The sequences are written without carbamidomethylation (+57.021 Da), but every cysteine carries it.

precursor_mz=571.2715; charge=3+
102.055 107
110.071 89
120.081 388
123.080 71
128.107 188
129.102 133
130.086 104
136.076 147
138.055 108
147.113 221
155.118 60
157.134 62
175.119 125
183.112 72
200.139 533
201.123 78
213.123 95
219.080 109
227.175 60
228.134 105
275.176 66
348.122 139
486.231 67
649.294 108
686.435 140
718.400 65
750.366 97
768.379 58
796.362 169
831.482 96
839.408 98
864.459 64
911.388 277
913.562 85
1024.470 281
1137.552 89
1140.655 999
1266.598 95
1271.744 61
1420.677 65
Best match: NIAM(+15.99)EILDFYDSHK
P(correct): 99%
Other possibilities: none in contention
Chemical formula: C76H114N18O25S
Theoretical neutral mass: 1710.7923 Da
Error: +0.2 ppm
Matched intensity: 55%
Precursor neutral mass: 1710.793 Da
Order not fixed by the main ion series: N1-I2, A3-M4, D11-H13
What each peak is:
- 102.055: immonium E
- 110.071: immonium H
- 120.081: immonium F
- 129.102: y1-H2O
- 130.086: y1-NH3
- 136.076: immonium Y
- 147.113: y1
- 200.139: a2
- 219.080: internal AM(+15.99)
- 227.175: internal IL
- 228.134: b2
- 348.122: internal AM(+15.99)E
- 486.231: y4
- 649.294: y5
- 796.362: y6
- 911.388: y7
- 1024.470: y8
- 1137.552: y9
- 1266.598: y10
- 1420.677: y12-CH4SO

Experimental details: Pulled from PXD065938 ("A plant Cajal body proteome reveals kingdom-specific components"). organism=Nicotiana benthamiana. Sample conditions: material: leaf nuclear fractions and isolated Cajal bodies; extract: fluorescence-activated sorted nuclei and particles, crosslink reversed; method: label-free, Orbitrap Exploris 480, top20 HCD; pooled peak list. Protease used: trypsin. Where isotope peaks gave a fragment's charge, it was converted to its singly charged m/z.